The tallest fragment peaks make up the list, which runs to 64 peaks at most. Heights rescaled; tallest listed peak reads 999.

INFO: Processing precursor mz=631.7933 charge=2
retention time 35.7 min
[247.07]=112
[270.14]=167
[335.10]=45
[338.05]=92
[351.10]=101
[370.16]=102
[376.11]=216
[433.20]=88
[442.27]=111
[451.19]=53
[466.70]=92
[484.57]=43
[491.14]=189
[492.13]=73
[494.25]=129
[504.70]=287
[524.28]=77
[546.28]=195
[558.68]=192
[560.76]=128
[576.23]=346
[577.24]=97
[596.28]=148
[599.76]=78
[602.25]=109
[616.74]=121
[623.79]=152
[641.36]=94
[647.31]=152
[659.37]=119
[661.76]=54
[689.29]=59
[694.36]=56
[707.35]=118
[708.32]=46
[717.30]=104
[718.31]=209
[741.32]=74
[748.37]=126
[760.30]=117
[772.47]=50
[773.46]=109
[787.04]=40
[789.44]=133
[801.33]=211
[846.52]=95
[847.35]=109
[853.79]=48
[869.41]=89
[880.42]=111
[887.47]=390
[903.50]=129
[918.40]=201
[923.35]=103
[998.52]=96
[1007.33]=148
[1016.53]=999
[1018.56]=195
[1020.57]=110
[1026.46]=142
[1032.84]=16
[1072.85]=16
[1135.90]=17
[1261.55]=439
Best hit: DMEDLLLGGDGK - 99%
Mods: none
Theoretical neutral mass: 1261.5860 Da
Precursor mass error: -11.1 ppm
Share of listed intensity explained: 30%
Backbone bonds with an ion: 6 of 11
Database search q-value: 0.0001
Species: Periconia digitata
Observed mass: 1261.572 Da
Termini: one end was not made by the enzyme
Annotation:
247.07,b2
376.11,b3
433.20,y5
491.14,b4
546.28,y6
641.36,y7-H2O
659.37,y7
717.30,b6
869.41,b8-H2O
887.47,y9
998.52,y10-H2O
1016.53,y10

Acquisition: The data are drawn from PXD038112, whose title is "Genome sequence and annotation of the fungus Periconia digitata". Sample origin: Periconia digitata. Mycelium ground in liquid nitrogen, sequential Tris/NaCl/urea/guanidine extraction, reduction, alkylation, trypsin digestion, C18 cleanup; nanoUHPLC timsTOF Pro PASEF DDA, Aurora C18 column, 57 min gradient. Experimental condition: strain: Y3 (CNCM I-4278); material: mycelium. Peptides were produced with trypsin as the protease. Analysis was carried out on timsTOF Pro.